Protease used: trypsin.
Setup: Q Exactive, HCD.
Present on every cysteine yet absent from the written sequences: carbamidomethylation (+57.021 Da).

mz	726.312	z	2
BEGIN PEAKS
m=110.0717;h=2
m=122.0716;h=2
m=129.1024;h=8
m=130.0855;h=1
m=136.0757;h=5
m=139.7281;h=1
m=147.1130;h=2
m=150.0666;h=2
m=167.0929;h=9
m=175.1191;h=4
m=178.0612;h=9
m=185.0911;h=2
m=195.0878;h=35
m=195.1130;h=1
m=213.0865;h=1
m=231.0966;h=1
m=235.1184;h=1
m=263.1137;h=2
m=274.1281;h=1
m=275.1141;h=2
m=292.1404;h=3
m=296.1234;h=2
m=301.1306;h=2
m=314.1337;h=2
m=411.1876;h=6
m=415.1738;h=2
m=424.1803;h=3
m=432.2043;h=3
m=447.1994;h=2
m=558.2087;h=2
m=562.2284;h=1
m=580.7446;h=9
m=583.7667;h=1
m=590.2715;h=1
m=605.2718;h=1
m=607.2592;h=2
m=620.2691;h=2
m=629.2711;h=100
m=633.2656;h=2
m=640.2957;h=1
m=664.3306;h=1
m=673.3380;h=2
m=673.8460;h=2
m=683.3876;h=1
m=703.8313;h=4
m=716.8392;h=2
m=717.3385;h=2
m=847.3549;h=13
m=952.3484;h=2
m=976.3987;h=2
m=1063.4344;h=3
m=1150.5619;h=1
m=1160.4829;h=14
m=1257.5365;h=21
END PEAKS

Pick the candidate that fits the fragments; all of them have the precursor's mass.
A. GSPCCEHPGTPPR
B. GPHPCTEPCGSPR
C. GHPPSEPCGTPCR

Result: C, GHPPSEPCGTPCR.

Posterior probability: 99%
Peak annotations:
imm(H) 110.07
a2 167.09
y1 175.12
PS internal 185.09
b2 195.09
PP internal 195.11
HP internal 235.12
b3-H2O 274.13
b3 292.14
PSE-H2O internal 296.12
PSE internal 314.13
PPSE internal 411.19
y3-NH3 415.17
y7²⁺ 424.18
y3 432.20
y10²⁺ 580.74
y5 590.27
b6 605.27
y11-H2O²⁺ 620.27
y11²⁺ 629.27
y7 847.35
y8 976.40
y9 1063.43
y10 1160.48
y11 1257.54